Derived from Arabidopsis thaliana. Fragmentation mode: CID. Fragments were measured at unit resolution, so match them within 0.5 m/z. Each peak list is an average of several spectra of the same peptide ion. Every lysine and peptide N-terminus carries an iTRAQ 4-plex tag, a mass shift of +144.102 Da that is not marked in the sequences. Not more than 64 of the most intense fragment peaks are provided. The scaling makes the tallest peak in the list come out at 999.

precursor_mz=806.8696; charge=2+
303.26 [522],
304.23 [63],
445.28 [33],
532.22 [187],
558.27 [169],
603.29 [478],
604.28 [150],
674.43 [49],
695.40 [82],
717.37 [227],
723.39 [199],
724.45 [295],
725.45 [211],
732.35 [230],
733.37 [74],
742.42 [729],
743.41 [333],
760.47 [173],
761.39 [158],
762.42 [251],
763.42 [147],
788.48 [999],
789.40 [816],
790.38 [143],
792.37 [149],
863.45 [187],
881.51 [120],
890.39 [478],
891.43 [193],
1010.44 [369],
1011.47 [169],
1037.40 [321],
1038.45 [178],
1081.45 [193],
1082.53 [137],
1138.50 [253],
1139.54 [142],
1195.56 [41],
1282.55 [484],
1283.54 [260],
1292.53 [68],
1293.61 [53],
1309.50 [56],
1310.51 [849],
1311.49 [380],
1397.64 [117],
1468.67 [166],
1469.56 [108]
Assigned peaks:
y5	532.22
y6 +A	603.29
y7 +E	732.35
y9 +SA	890.39
y10 +F	1037.40
y13 +GST	1282.55
y14 +D	1397.64
b6	723.39
b8 +SA	881.51
b9 +E	1010.44
b10 +A	1081.45
b12 +GG	1195.56
b13 +D	1310.51
b5-H2O	558.27
b7-H2O	792.37
b8-H2O	863.45
b13-H2O	1292.53
a6	695.40
y2 or a2	303.26
y11 or b11	1138.50
y6 isotope	604.28
y7 isotope	733.37
y9 isotope	891.43
b9 isotope	1011.47
y10 isotope	1038.45
b10 isotope	1082.53
y13 isotope	1283.54
b13-H2O isotope	1293.61
b13 isotope	1311.49
Best candidate: ADGSTFSAEAGGDQR, very high, 99%
Mods: only the fixed ones
Chemical formula: C62[13C]3H101N20[15N]O27
Calculated mass: 1611.7247 Da
Intensity explained: 58%
Bond coverage: 9 of 14
Protein: Peptidyl-prolyl cis-trans isomerase CYP37, chloroplastic (CYP37, P82869)
Species: Arabidopsis thaliana
Order not shown by the fragments: G3-T5, S7-A8, Q14-R15